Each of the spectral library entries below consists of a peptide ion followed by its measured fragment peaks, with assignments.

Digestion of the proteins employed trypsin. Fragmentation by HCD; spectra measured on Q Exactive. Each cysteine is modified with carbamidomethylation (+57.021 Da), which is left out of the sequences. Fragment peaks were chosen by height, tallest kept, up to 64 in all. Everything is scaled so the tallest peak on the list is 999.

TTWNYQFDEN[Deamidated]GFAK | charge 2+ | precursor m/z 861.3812
112.076 = 36
120.081 = 88 "F immonium"
129.102 = 117 "y1-H2O"
130.065 = 60
130.086 = 174 "y1-NH3"
132.081 = 39
136.076 = 76 "Y immonium"
147.113 = 105 "y1"
157.097 = 48
159.091 = 999 "W immonium"
170.060 = 45
175.106 = 128 "a2"
185.092 = 50 "b2-H2O"
187.086 = 56
199.108 = 46
199.130 = 37
199.181 = 79
200.139 = 37 "y2-H2O"
203.102 = 96 "b2"
214.096 = 57
218.150 = 140 "y2"
227.102 = 72
227.175 = 60
250.118 = 36 "int. NY-CO"
260.138 = 53 "int. TW-CO"
262.151 = 36
273.134 = 28 "int. WN-CO"
278.112 = 35 "int. NY"
284.103 = 189
288.133 = 59 "int. TW"
292.131 = 36 "int. YQ"
301.129 = 198 "int. WN"
316.094 = 30
320.124 = 31 "int. N[Deamidated]GF"
365.217 = 75 "y3"
371.169 = 125 "b3-H2O"
391.161 = 39 "int. QFD"
403.158 = 40
419.169 = 33
422.239 = 337 "y4"
431.156 = 41
441.184 = 29
447.167 = 32
458.205 = 29
464.192 = 59 "int. WNY"
503.221 = 40 "b4"
537.266 = 276 "y5"
603.260 = 32
631.252 = 37
648.300 = 102 "y6-H2O"
666.307 = 240 "y6"
781.336 = 158 "y7"
864.416 = 122
910.399 = 28 "y8-H2O"
928.402 = 251 "y8"
972.972 = 37
978.452 = 37
1025.467 = 29
1038.451 = 44
1039.438 = 166 "y9-NH3"
1056.462 = 105
1219.531 = 169 "y10"
1316.548 = 28 "y11-NH3"
1333.583 = 107 "y11"
Estimated probability: 99%

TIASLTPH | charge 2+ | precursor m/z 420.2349
110.072 = 71 "H immonium"
112.087 = 19
116.070 = 17
120.081 = 131
129.102 = 58
130.065 = 23
130.086 = 19
136.076 = 14
142.122 = 48
143.118 = 57
147.113 = 42
156.077 = 199 "y1"
157.133 = 36 "int. IA-CO"
158.092 = 13
159.076 = 13 "int. AS"
159.092 = 16
169.133 = 18
170.059 = 11
171.112 = 16
175.087 = 42
175.119 = 86
183.126 = 27
185.129 = 13 "int. IA"
187.144 = 999 "a2"
190.086 = 14
197.127 = 15 "b2-H2O"
201.123 = 20 "int. SL"
204.134 = 82
207.124 = 13
208.086 = 13
215.139 = 148 "b2"
217.097 = 17
235.115 = 223
236.114 = 24
242.077 = 15
244.166 = 13
253.129 = 562 "y2"
254.127 = 40
260.087 = 28
263.103 = 17
272.165 = 21
292.039 = 18
317.217 = 39
336.164 = 11 "y3-H2O"
343.234 = 23
354.179 = 29 "y3"
355.198 = 19 "b4-H2O"
368.164 = 16
373.210 = 22 "b4"
384.222 = 12
385.255 = 41
403.216 = 14
432.245 = 12
449.251 = 13 "y4-H2O"
468.258 = 21
470.268 = 19
519.274 = 20
525.175 = 17
554.295 = 27 "y5"
558.289 = 11
576.298 = 117
607.318 = 32 "y6-H2O"
625.330 = 87 "y6"
655.413 = 15
Estimated probability: 99%

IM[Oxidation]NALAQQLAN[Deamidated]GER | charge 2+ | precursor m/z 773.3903
110.072 = 38
129.102 = 64
158.093 = 37 "y1-NH3"
169.133 = 107
175.118 = 220 "y1"
180.102 = 554
197.128 = 85 "b2-CH4SO"
201.123 = 48
204.880 = 33
229.117 = 37
239.094 = 38
244.100 = 98
261.127 = 423 "b2"
261.156 = 84
262.085 = 117 "int. M[Oxidation]N"
269.124 = 41
299.171 = 101 "int. NAL"
333.123 = 209 "int. M[Oxidation]NA"
361.117 = 111
361.182 = 819 "y3"
375.168 = 324 "b3"
382.208 = 71 "b4-CH4SO"
401.183 = 50
418.212 = 124 "a4"
425.248 = 39
429.179 = 53 "b4-NH3"
441.249 = 42
446.207 = 472 "b4"
458.197 = 45 "y4-H2O"
474.202 = 43
476.209 = 453 "y4"
495.287 = 37
514.270 = 95
517.239 = 52
542.266 = 52 "b5-NH3"
547.244 = 289 "y5"
559.288 = 50 "b5"
566.323 = 36
616.313 = 35
629.362 = 59
660.329 = 190 "y6"
709.435 = 999
741.390 = 46 "prec-CH4SO 2+"
771.359 = 87 "y7-NH3"
788.386 = 199 "y7"
898.431 = 64 "y8-H2O"
899.419 = 110 "y8-NH3"
916.445 = 269 "y8"
987.485 = 695 "y9"
989.476 = 41
1100.569 = 452 "y10"
1171.599 = 126 "y11"
1172.617 = 51
1285.649 = 394 "y12"
1379.656 = 64
Estimated probability: 99%

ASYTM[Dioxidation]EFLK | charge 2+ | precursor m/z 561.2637
110.072 = 51
113.071 = 51
120.080 = 80 "F immonium"
129.102 = 95 "y1-H2O"
130.086 = 105 "y1-NH3"
131.081 = 231 "a2"
136.076 = 999 "Y immonium"
141.066 = 27 "b2-H2O"
147.113 = 179 "y1"
159.076 = 184 "b2"
175.119 = 133
184.072 = 56
184.097 = 54
187.145 = 25
192.102 = 39
195.040 = 34
196.144 = 28
197.129 = 41
201.123 = 35
212.066 = 64
213.087 = 44
223.107 = 218 "int. SY-CO"
229.093 = 141
237.121 = 67 "int. YT-CO"
247.110 = 24
251.103 = 24 "int. SY"
260.196 = 86 "y2"
265.085 = 57 "int. TM[Dioxidation]"
265.118 = 41 "int. YT"
274.187 = 36
293.081 = 92 "int. M[Dioxidation]E"
303.177 = 31
304.129 = 33 "b3-H2O"
394.126 = 96 "int. TM[Dioxidation]E"
407.264 = 99 "y3"
410.137 = 39
437.250 = 60
440.147 = 97 "int. M[Dioxidation]EF"
473.220 = 27 "y7-H2O 2+"
501.020 = 49
503.259 = 46
513.200 = 45
516.736 = 27 "y8-H2O 2+"
517.244 = 37
536.309 = 36 "y4"
541.196 = 91 "int. TM[Dioxidation]EF"
550.335 = 104
551.338 = 106
557.192 = 47 "int. YTM[Dioxidation]E"
654.287 = 27
678.427 = 35
699.337 = 147 "y5"
704.256 = 28
705.317 = 32
778.449 = 59
779.447 = 146
789.430 = 40
800.384 = 460 "y6"
892.533 = 99
945.436 = 37 "y7-H2O"
963.444 = 137 "y7"
1016.536 = 25
1050.469 = 52
1051.487 = 26
Estimated probability: 90%

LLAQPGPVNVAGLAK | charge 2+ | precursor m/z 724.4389
110.072 = 63
120.081 = 114
129.102 = 116 "y1-H2O"
136.076 = 93
147.113 = 65 "y1"
155.081 = 59 "int. PG"
157.133 = 41 "int. LA-CO"
175.119 = 53
183.077 = 75
185.128 = 79 "int. LA"
186.087 = 31
199.180 = 604 "a2"
200.103 = 202 "int. AQ"
201.123 = 37 "y2-NH3"
204.134 = 35
218.149 = 55 "y2"
226.119 = 34 "int. QP"
227.175 = 778 "b2"
242.148 = 33 "int. AGL"
292.129 = 52
298.212 = 294 "b3"
299.062 = 48
311.172 = 36 "int. PVN"
313.186 = 137 "int. LAQ"
315.238 = 155
341.181 = 38
351.203 = 80 "int. PGPV"
388.255 = 52 "y4"
390.194 = 39
395.667 = 34
424.178 = 56
426.272 = 46 "b4"
434.241 = 32
434.766 = 58 "y9 2+"
448.215 = 61
459.292 = 85 "y5"
465.243 = 56 "int. PGPVN"
511.801 = 298 "y11 2+"
547.286 = 59
558.355 = 39 "y6"
564.315 = 107 "int. PGPVNV"
566.825 = 94
593.828 = 38
611.764 = 65
618.322 = 40
635.351 = 64
672.403 = 105 "y7"
675.342 = 65
681.412 = 45
692.370 = 40
697.431 = 123
707.414 = 64
777.460 = 41
805.449 = 105
868.522 = 92 "y9"
876.490 = 71
925.543 = 129 "y10"
973.522 = 32
986.540 = 37
1004.571 = 43
1005.578 = 54 "y11-NH3"
1022.598 = 999 "y11"
1133.625 = 51 "y12-NH3"
1221.687 = 44 "y13"
Estimated probability: 99%